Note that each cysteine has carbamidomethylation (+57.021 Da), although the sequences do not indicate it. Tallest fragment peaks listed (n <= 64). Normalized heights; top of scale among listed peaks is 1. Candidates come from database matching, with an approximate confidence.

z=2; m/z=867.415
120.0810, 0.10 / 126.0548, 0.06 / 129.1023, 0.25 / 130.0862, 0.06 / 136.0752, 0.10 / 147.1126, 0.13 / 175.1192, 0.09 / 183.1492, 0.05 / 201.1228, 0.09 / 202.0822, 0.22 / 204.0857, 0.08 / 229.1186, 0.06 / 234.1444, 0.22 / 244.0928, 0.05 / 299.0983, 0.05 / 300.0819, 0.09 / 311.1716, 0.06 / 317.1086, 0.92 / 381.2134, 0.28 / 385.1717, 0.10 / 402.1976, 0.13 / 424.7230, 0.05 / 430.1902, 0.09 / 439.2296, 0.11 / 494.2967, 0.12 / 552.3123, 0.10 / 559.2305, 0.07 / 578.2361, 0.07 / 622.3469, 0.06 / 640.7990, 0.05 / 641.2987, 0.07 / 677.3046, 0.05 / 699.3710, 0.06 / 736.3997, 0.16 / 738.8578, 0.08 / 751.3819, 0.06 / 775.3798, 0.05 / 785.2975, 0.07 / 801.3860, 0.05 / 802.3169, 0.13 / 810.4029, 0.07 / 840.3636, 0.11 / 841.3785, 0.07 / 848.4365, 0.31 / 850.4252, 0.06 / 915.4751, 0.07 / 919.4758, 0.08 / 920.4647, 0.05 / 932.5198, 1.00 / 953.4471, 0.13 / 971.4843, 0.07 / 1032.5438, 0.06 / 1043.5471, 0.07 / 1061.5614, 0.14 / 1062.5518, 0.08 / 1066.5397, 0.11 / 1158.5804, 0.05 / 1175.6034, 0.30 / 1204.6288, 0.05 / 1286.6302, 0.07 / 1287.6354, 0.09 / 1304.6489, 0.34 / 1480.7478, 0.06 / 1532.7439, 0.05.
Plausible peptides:
1. SNDIENEPVNQIFSK	fairly confident
Modifications: none
Elemental formula: C74H116N20O28
Share of listed intensity explained: 70%
From protein: Uncharacterized protein (A0A7M7IUA6)
Position in protein: 159-173
Protein's organism: Nasonia vitripennis
Peak annotations:
immonium F	120.0810
y1-H2O	129.1023
y1-NH3	130.0862
y1	147.1126
internal-DI-CO	201.1228
b2	202.0822
internal-DI	229.1186
y2	234.1444
internal-EN	244.0928
b3-H2O	299.0983
b3-NH3	300.0819
internal-PVN	311.1716
b3	317.1086
y3	381.2134
a4	402.1976
b4	430.1902
internal-PVNQ	439.2296
y4	494.2967
internal-PVNQI	552.3123
b5	559.2305
y6	736.3997
b7-NH3	785.2975
b7	802.3169
y8	932.5198
y9-H2O	1043.5471
y9	1061.5614
y10-NH3	1158.5804
y10	1175.6034
y11-H2O	1286.6302
y11-H2O M+1	1287.6354
y11	1304.6489
y13	1532.7439
Further peaks fit a co-eluting peptide: YSNSDVIIYVGCGER/2 at m/z 866.40, with y1 175.1192, y5 578.2361, y6 677.3046, y7 840.3636, y8 953.4471, y9 1066.5397

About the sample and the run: The analysed material came from Nasonia vitripennis. Proteolysis was carried out with trypsin. Instrument | Q Exactive HF.